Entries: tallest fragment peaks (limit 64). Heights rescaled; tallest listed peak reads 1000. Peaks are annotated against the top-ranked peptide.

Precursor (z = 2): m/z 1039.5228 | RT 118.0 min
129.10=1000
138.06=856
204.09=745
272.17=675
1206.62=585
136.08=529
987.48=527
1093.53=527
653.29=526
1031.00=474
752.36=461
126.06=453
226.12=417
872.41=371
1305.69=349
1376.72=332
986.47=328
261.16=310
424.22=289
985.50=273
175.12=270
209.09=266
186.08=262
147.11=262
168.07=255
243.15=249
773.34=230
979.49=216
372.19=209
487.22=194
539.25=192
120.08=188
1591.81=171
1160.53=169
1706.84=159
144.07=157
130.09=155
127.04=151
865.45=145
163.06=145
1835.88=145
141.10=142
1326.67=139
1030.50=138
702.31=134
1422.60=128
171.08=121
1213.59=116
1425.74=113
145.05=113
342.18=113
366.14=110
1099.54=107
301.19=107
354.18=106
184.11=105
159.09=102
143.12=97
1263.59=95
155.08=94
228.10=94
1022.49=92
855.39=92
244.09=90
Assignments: 147.11 = y1 +K; 261.16 = y2 +N; 424.22 = y3 +Y; 539.25 = y4 +D; 653.29 = y5 +N; 752.36 = y6 +V; 865.45 = y7 +I; 979.49 = y8 +N; 1093.53 = y9 +N; 1206.62 = y10 +I; 1305.69 = y11 +V; 1376.72 = y12 +A; 1591.81 = y14 +SQ; 1706.84 = y15 +D; 1835.88 = y16 +E; 243.15 = b2 +NK; 372.19 = b3 +E; 487.22 = b4 +D; 702.31 = b6 +SQ; 773.34 = b7 +A; 872.41 = b8 +V; 985.50 = b9 +I; 1099.54 = b10 +N; 1213.59 = b11 +N; 1326.67 = b12 +I; 1425.74 = b13 +V; 129.10 = y1-H2O; 130.09 = y1-NH3; 226.12 = b2-NH3; 354.18 = b3-H2O; 855.39 = b8-NH3; 1030.50 = prec-H2O^2+; 1031.00 = prec-NH3^2+; 342.18 = internal INN; 136.08 = Y immonium
Rank 1: NKEDSQAVINNIVNDYNK, 99%
Molecular formula: C87H140N26O33; Theoretical neutral mass: 2077.0076 Da; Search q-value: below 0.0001; Neutral mass: 2077.031 Da; Order not fixed by the main ion series: N1-K2, S5-Q6

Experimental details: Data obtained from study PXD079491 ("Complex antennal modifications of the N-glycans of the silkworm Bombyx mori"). Sample species: Bombyx mori. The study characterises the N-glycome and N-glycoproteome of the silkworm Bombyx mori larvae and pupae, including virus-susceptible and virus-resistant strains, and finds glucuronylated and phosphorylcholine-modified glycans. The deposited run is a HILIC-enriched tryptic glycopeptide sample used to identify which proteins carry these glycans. Proteins were cut into peptides with trypsin. Tandem mass spectra were obtained on Q Exactive HF by means of HCD fragmentation.